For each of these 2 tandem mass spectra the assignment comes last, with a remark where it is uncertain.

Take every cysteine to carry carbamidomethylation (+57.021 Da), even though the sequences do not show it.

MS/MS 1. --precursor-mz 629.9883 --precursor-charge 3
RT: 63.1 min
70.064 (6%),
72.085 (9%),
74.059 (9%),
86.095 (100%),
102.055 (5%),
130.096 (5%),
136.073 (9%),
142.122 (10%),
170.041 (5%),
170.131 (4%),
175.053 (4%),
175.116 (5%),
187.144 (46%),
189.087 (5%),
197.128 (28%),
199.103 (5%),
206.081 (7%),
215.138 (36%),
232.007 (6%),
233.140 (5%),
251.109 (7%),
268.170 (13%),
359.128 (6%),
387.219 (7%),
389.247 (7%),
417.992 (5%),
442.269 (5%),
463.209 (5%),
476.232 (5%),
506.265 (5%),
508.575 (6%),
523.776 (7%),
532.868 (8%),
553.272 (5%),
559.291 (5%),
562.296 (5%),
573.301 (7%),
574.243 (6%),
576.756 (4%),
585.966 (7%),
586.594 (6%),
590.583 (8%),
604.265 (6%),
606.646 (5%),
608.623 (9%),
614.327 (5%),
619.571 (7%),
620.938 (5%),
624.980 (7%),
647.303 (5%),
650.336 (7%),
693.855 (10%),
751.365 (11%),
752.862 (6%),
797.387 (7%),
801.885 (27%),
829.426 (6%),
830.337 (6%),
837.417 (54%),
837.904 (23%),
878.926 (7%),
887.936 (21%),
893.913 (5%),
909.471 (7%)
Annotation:
175.12 y1+ +R
389.25 y3+ +LT
909.47 y7+
523.78 y8++ +H
573.30 y9++ +V
650.34 y11++ +GP
693.86 y12++ +S
751.37 y13++ +D
801.89 y14++ +T
837.42 y15++ +A
887.94 y16++ +T
215.14 b2+ +IT
387.22 b4+ +AT
878.93 y16-H2O++
197.13 b2-H2O+
268.17 b3-H2O+
187.14 a2+
70.06 imm. P
74.06 imm. T
86.10 imm. L/I
102.06 imm. E
136.07 imm. Y
Sequence: ITATDSGPVHLEYDLTR
Probability: 99%
Matched intensity: 62%
Protein: Chaperone protein DnaK (dnaK, Q9HHB9)
Species: Haloferax mediterranei
Precursor neutral mass: 1886.943 Da
Residues the ladder does not order: G7-P8, L11-D14, L15-T16

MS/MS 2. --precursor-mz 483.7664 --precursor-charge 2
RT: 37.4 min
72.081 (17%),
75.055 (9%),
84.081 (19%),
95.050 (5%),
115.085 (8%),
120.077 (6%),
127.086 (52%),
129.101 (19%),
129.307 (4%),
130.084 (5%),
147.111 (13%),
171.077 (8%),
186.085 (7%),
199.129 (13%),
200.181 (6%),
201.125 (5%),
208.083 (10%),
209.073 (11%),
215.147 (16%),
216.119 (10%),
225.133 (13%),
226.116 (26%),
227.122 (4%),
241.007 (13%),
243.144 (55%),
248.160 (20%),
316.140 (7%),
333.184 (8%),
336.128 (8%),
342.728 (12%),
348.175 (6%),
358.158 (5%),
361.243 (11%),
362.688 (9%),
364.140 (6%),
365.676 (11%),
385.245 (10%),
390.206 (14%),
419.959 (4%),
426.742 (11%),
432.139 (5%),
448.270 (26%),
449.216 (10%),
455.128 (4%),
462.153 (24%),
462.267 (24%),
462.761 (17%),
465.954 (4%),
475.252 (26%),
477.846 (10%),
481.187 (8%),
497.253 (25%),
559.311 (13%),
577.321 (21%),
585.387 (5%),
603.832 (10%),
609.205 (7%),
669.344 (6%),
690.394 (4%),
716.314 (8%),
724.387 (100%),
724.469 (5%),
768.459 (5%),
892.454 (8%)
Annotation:
147.11 y1+ +K
248.16 y2+ +T
361.24 y3+ +L
448.27 y4+ +S
577.32 y5+ +E
724.39 y6+ +F
426.74 y7++ +K
243.14 b2+ +[+43.0058]-AK
390.21 b3+ +F
129.10 y1-H2O+
130.08 y1-NH3+
559.31 y5-H2O+
225.13 b2-H2O+
226.12 b2-NH3+
215.15 a2+
475.25 parent-NH3++
84.08 imm. K-NH3
Sequence: [+43.0058]-AKFESLTK
Probability: 50%
Alternatives: AK[+43.0058]FESLTK [40%]
Protein: Chaperone protein DnaK (dnaK, Q9HHB9)
Species: Haloferax mediterranei
Precursor neutral mass: 965.518 Da

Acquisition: Sample species: Haloferax mediterranei ATCC 33500. Protease: trypsin. Peptide fragmentation: CID.